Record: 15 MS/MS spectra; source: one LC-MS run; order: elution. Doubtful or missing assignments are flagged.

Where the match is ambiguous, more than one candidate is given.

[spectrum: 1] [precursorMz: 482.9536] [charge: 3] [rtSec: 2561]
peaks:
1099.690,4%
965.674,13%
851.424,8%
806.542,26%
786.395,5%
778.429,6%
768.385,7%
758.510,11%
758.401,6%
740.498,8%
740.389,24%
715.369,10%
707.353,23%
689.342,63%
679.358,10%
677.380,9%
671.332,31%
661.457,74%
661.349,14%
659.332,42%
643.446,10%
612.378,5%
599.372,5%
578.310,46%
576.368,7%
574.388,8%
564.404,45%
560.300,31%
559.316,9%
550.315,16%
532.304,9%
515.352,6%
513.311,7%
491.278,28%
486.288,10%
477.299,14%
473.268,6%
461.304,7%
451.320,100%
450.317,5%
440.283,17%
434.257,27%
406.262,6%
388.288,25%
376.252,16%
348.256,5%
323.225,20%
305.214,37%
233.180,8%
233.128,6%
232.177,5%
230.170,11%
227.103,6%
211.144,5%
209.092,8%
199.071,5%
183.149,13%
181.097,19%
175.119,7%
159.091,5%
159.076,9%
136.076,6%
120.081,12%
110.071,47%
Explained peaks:
451.320: y1
564.404: y2
661.457: y3
758.510: y4
434.257: b1
491.278: b2
578.310: b3
689.342: b4
786.395: b5
643.446: y3-H2O
740.498: y4-H2O
473.268: b2-H2O
560.300: b3-H2O
671.332: b4-H2O
768.385: b5-H2O
406.262: a1
550.315: a3
661.349: a4
758.401: a5
181.097: internal-E[-18.0106]P-CO
183.149: internal-PL-CO
199.071: internal-SE[-18.0106]
209.092: internal-E[-18.0106]P
211.144: internal-PL
305.214: whole tag
Peptide matches: {"[+304.2071]-EGSE[-18.0106]PPLK[+304.2071]": "85%"}
Precursor mass error: +1.0 ppm | Explained intensity: 57% | Species: Rattus norvegicus | Neutral mass: 1445.839 Da

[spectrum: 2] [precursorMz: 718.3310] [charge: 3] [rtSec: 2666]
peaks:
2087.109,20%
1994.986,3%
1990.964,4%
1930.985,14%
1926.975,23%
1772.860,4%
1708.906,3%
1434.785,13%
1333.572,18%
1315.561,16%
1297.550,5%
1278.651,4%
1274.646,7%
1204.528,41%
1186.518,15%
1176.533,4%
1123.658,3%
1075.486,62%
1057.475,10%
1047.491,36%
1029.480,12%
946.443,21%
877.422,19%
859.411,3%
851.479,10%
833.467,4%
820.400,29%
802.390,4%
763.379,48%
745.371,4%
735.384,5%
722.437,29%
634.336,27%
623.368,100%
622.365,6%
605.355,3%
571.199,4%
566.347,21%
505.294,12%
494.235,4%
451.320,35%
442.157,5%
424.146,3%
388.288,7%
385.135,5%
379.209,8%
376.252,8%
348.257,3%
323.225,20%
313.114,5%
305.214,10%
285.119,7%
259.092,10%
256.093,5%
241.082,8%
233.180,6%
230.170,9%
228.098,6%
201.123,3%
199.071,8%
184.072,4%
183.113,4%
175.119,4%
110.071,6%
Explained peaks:
451.320: y1
566.347: y2
623.368: y3
722.437: y4
851.479: y5
376.252: b1
505.294: b2
634.336: b3
763.379: b4
820.400: b5
877.422: b6
605.355: y3-H2O
833.467: y5-H2O
745.371: b4-H2O
802.390: b5-H2O
859.411: b6-H2O
946.443: b7-H3PO4
1075.486: b8-H3PO4
1204.528: b9-H3PO4
348.257: a1
735.384: a4
241.082: internal-EE-H2O
259.092: internal-EE
305.214: whole tag
Peptide matches: {"[+304.2071]-AEEEGGS[+79.9663]EEEVGDK[+304.2071]": "99%"}
Precursor mass error: +0.3 ppm | Explained intensity: 60% | Species: Rattus norvegicus | Neutral mass: 2151.971 Da

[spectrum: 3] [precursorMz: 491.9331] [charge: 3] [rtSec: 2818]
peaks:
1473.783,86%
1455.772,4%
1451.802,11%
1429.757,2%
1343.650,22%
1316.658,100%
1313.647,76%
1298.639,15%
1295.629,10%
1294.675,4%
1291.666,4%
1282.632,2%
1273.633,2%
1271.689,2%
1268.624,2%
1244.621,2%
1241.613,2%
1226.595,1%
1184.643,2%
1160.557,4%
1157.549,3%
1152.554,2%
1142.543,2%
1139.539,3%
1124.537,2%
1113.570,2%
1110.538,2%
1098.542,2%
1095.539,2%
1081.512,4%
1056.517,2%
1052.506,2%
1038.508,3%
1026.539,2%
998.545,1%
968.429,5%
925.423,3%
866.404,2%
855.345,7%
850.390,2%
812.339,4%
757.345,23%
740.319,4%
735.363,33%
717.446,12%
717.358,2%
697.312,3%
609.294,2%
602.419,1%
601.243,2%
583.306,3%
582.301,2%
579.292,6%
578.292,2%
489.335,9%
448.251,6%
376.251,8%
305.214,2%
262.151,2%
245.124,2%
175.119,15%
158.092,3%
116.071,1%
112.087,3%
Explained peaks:
175.119: y1
262.151: y2
448.251: y4
735.363: y7
1098.542: y10
376.251: b1
489.335: b2
602.419: b3
1026.539: b7
1113.570: b8
158.092: y1-NH3
245.124: y2-NH3
717.358: y7-H2O
855.345: y8-NH3
968.429: y9-NH3
1081.512: y10-NH3
998.545: a7
1473.783: p
112.087: imm(R-NH3)
305.214: whole tag
Peptide matches: {"[+304.2071]-AIIDGTESVSR + a sodium ion in place of a proton (+21.982 Da) (site open)": "90%"}
Species: Rattus norvegicus | Neutral mass: 1472.777 Da

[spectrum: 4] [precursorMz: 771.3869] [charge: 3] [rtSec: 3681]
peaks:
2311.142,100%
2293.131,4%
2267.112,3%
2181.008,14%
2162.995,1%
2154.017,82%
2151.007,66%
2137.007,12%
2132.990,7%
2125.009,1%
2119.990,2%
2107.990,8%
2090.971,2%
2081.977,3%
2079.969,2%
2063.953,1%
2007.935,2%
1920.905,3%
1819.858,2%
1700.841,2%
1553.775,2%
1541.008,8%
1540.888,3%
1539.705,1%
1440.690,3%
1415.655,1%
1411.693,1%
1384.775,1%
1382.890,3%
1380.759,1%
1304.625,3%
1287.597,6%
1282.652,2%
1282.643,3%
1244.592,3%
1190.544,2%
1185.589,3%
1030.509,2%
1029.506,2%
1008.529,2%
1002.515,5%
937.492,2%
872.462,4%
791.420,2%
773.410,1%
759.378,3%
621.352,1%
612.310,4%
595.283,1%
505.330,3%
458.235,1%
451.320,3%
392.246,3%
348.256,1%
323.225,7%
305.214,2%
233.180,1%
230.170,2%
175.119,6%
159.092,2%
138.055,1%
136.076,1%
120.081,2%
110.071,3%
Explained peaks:
175.119: y1
458.235: y4
612.310: y6
759.378: y7
872.462: y8
1304.625: y12
1819.858: y19
1920.905: y20
392.246: b1
621.352: b4
937.492: b8
1008.529: b9
1440.690: b13
1553.775: b14
1700.841: b15
595.283: y6-NH3
1190.544: y11-NH3
1287.597: y12-NH3
1415.655: y14-NH3
791.420: b6-H2O
120.081: imm(F)
305.214: whole tag
Peptide matches: {"[+304.2071]-STGASTAGAPPSELFPGPGER + a sodium ion in place of a proton (+21.982 Da) (site open)": "40%"}
Neutral mass: 2311.139 Da

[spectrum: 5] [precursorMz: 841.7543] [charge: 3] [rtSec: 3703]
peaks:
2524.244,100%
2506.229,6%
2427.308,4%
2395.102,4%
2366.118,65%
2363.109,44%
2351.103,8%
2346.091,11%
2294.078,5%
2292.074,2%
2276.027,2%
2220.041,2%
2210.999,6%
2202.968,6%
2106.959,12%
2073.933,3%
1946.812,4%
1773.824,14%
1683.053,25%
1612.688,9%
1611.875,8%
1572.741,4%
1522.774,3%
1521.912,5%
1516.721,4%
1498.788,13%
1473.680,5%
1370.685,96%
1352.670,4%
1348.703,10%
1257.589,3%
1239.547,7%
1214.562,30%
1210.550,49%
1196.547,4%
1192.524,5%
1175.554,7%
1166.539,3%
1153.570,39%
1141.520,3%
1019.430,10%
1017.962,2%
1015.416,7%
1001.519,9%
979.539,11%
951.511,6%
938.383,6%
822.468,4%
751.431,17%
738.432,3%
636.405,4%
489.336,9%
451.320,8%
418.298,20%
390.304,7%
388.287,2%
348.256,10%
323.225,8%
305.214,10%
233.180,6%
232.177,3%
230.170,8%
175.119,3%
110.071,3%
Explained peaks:
451.320: y1
738.432: y4
979.539: y7
1348.703: y11
1572.741: y13
1017.962: y17²⁺
418.298: b1
489.336: b2
636.405: b3
751.431: b4
822.468: b5
951.511: b6
1175.554: b8
1473.680: b11
390.304: a1
305.214: whole tag
Peptide matches: {"[+304.2071]-IAFDAESDPSNAPGSGTEK[+304.2071] with a sodium ion in place of a proton (+21.982 Da); the site is not settled": "40%"}
Neutral mass: 2522.241 Da

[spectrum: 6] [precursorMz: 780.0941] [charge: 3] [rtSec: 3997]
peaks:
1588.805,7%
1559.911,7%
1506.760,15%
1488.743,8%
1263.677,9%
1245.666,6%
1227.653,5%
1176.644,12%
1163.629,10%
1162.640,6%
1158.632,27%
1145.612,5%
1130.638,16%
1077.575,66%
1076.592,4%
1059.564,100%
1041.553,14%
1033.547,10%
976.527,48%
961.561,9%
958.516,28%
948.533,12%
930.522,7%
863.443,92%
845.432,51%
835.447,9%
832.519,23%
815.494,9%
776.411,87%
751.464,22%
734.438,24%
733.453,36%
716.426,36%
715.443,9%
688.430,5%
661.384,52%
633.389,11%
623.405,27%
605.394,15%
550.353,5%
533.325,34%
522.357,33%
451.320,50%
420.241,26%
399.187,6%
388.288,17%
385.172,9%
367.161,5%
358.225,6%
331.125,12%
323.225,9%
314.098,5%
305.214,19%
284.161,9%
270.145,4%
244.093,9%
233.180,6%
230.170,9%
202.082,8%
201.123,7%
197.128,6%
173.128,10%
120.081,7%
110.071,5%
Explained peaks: nothing assigned
Peptide matches: unknown
Neutral mass: 2337.260 Da

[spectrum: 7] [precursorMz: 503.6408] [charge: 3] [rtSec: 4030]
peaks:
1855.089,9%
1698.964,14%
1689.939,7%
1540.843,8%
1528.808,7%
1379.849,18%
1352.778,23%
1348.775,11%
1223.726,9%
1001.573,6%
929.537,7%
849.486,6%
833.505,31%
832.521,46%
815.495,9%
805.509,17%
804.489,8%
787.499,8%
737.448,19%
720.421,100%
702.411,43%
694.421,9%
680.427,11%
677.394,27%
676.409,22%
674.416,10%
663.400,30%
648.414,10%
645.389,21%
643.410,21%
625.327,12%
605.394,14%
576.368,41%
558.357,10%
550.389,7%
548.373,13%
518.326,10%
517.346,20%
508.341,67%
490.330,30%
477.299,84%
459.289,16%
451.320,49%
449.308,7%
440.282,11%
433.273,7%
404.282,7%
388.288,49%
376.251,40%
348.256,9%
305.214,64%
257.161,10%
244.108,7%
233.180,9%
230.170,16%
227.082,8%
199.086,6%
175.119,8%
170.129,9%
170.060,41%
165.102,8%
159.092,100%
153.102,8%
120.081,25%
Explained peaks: nothing assigned
Peptide matches: no peptide assigned
Neutral mass: 1507.901 Da

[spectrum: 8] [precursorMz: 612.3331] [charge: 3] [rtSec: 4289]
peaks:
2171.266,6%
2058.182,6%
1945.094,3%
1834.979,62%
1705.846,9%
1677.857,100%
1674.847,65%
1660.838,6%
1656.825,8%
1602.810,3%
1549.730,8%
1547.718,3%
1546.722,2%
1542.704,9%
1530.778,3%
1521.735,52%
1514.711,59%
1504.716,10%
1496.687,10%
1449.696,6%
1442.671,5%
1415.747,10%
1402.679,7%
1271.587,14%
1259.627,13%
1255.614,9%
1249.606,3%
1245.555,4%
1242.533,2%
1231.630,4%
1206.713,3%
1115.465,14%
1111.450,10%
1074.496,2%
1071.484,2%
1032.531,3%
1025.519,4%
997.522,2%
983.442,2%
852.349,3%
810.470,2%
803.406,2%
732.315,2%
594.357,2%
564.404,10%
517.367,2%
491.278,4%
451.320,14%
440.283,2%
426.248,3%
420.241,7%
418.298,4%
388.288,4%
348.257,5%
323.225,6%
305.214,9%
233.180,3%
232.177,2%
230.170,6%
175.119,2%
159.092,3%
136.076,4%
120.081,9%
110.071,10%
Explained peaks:
451.320: y1
564.404: y2
810.470: y4
1032.531: y6
1231.630: y8
1415.747: y10
420.241: b1
491.278: b2
1025.519: b7
1271.587: b9
997.522: a7
1834.979: p
305.214: whole tag
Peptide matches: {"[+304.2071]-DAIAQAEMDLK[+304.2071] with a sodium ion in place of a proton (+21.982 Da); the site is not settled": "40%"}
Neutral mass: 1833.977 Da

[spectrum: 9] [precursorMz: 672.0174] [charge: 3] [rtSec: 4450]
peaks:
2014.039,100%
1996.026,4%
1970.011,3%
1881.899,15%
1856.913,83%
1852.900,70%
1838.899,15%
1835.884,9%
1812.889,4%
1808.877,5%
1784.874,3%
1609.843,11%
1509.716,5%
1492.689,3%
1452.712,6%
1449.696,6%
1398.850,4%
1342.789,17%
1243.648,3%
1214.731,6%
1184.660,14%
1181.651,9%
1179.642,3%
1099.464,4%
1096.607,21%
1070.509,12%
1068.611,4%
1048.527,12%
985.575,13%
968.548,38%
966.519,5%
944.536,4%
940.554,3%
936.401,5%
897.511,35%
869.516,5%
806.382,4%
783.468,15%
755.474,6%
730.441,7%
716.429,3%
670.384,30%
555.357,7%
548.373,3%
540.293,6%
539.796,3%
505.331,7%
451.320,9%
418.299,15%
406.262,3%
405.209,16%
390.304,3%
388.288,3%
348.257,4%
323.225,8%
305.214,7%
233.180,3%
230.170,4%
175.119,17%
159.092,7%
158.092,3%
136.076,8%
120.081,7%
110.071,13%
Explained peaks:
175.119: y1
405.209: y3
1048.527: y10
1509.716: y14
406.262: b1
505.331: b2
716.429: b4
966.519: b6
1609.843: b13
158.092: y1-NH3
1492.689: y14-NH3
2014.039: p
305.214: whole tag
Peptide matches: {"[+304.2071]-TVPNIDAGSIISDTER plus a sodium ion in place of a proton (+21.982 Da), site not determined": "40%"}
Neutral mass: 2013.030 Da

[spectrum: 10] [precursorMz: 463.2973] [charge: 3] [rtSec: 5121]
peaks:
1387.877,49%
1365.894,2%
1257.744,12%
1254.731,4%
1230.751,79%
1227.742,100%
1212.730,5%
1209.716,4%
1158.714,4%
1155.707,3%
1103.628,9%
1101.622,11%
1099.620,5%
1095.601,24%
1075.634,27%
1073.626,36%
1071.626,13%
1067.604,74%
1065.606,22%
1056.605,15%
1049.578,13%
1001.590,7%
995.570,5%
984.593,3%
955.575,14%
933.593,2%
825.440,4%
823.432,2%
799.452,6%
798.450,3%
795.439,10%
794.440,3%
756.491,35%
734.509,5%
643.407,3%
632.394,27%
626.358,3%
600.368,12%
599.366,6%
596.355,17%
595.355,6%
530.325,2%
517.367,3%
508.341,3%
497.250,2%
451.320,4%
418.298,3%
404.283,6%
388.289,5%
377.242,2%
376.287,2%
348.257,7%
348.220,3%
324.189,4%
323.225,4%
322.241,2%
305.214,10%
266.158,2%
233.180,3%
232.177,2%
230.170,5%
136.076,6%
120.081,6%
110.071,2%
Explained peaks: nothing assigned
Peptide matches: unidentified
Neutral mass: 1386.870 Da

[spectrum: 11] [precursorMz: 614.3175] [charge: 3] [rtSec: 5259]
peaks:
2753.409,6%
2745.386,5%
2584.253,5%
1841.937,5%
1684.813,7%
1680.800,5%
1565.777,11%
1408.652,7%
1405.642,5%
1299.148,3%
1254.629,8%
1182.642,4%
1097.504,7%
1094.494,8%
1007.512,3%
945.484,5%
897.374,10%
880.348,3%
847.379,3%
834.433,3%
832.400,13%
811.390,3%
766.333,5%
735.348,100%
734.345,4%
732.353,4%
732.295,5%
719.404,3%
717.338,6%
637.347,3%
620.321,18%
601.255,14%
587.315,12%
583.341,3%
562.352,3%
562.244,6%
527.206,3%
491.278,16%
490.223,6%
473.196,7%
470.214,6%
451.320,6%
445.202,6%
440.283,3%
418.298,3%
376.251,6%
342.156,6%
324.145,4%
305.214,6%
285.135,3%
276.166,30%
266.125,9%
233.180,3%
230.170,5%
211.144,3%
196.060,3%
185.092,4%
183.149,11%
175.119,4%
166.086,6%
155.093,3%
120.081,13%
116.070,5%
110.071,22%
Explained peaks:
175.119: y1
276.166: y2
587.315: y5
1007.512: y9
418.298: b1
719.404: b3
834.433: b4
1254.629: b8
1565.777: b11
1405.642: y12-H2O
305.214: whole tag
Peptide matches: {"[+304.2071]-LWDDGIIDPVDTR + a sodium ion in place of a proton (+21.982 Da) (site open)": "90%"}
Species: Rattus norvegicus | Neutral mass: 1839.931 Da

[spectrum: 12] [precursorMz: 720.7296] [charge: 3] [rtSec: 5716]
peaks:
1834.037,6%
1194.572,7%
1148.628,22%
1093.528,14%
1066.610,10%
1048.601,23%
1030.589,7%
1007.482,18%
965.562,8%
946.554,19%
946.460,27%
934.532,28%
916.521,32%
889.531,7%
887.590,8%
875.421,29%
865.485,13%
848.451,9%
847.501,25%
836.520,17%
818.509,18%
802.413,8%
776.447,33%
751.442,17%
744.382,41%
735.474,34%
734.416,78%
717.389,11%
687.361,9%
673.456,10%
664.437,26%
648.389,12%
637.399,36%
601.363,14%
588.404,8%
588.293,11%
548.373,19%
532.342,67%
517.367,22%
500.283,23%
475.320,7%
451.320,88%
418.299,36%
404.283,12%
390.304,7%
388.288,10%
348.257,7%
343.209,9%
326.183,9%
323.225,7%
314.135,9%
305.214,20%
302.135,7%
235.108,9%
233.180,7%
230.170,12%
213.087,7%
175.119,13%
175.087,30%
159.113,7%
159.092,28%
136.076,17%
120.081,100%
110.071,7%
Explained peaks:
451.320: y1
637.399: y2
751.442: y3
865.485: y4
418.299: b1
532.342: b2
734.416: b3
847.501: b4
934.532: b5
1148.628: b7
717.389: b3-NH3
916.521: b5-H2O
390.304: a1
302.135: internal-SVD
120.081: imm(F)
159.092: imm(W)
305.214: whole tag
Peptide matches: {"[+304.2071]-LNW[+15.9949]LSVDFNNWK[+304.2071]": "75%"}
Neutral mass: 2159.167 Da

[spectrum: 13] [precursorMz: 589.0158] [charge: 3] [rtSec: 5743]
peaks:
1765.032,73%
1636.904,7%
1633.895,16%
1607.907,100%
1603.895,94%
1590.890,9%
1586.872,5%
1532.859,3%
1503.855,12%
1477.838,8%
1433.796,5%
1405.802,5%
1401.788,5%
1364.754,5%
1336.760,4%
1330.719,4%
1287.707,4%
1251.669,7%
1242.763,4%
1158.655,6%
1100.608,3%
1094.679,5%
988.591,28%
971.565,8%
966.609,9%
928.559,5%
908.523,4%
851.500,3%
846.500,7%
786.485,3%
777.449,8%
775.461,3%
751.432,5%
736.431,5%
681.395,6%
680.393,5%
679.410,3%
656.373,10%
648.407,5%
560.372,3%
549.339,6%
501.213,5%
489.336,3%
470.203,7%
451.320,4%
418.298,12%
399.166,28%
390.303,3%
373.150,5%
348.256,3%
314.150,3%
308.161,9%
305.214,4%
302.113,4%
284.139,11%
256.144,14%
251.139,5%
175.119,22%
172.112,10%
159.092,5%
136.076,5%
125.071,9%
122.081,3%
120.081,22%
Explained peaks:
175.119: y1
966.609: y8
418.298: b1
549.339: b2
648.407: b3
1251.669: b8
1364.754: b9
1477.838: b10
1100.608: y9-NH3
1330.719: y11-NH3
390.303: a1
1336.760: a9
1765.032: p
305.214: whole tag
Peptide matches: {"[+304.2071]-LMVEPLQNILIR, carrying a sodium ion in place of a proton (+21.982 Da) at an undetermined site": "40%"}
Neutral mass: 1764.026 Da

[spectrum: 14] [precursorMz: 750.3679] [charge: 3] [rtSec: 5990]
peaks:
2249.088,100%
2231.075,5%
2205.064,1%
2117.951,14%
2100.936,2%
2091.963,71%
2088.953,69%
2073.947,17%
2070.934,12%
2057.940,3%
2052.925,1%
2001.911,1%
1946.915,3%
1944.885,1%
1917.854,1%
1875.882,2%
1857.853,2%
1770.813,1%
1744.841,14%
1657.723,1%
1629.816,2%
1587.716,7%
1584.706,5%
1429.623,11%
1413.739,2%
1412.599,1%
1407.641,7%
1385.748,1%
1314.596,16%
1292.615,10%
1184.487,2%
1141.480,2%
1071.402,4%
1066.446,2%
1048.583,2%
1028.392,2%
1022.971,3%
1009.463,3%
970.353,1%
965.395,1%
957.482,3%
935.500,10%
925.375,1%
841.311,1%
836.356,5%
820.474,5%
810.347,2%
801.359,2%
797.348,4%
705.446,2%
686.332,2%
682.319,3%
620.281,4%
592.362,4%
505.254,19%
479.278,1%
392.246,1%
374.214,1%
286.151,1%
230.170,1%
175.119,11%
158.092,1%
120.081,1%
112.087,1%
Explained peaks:
175.119: y1
374.214: y3
505.254: y4
620.281: y5
836.356: y7
965.395: y8
1066.446: y9
1292.615: y11
1429.623: y12
1657.723: y14
1770.813: y15
1857.853: y16
392.246: b1
479.278: b2
592.362: b3
705.446: b4
820.474: b5
957.482: b6
1413.739: b10
1629.816: b12
1744.841: b13
1875.882: b14
1946.915: b15
158.092: y1-NH3
286.151: y2-NH3
1412.599: y12-NH3
2057.940: b16-NH3
1385.748: a10
2249.088: p
112.087: imm(R-NH3)
Peptide matches: {"[+304.2071]-SSLLDDLLTESEDMAQR with a sodium ion in place of a proton (+21.982 Da) (unlocalised)": "90%"}
Species: Rattus norvegicus | Neutral mass: 2248.082 Da

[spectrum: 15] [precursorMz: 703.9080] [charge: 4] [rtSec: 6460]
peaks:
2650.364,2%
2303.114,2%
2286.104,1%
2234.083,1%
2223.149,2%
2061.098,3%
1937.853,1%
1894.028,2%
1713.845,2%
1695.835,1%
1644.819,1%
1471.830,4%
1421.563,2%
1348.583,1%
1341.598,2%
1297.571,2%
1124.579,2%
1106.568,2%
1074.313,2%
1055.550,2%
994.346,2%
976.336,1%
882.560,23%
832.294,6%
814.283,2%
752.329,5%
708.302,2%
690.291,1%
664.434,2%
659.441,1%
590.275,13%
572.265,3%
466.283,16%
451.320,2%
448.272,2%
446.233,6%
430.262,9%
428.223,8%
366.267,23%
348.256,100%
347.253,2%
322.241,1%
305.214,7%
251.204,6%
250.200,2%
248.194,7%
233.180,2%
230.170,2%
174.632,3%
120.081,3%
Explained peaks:
451.320: y1
659.441: b3
1894.028: b14
305.214: whole tag
Peptide matches: {"[+304.2071]-LQLVEAGLVEC[+57.0215]LLEIVQQK[+304.2071], carrying a sodium ion in place of a proton (+21.982 Da) at an undetermined site": "25%"}
Neutral mass: 2811.603 Da

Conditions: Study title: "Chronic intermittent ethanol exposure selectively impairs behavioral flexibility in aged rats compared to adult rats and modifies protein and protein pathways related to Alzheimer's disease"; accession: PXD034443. Derived from Rattus norvegicus. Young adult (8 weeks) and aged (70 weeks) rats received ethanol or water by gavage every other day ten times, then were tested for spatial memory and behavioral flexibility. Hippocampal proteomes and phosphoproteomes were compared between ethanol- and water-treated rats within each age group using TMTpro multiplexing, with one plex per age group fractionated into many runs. Recorded for this sample: material: hippocampus; time: aged (70 weeks old at start); tmt mix: ethanol gavage and water gavage rats; fraction: 19. The protease here was trypsin. Instrument for these spectra: Q Exactive HF.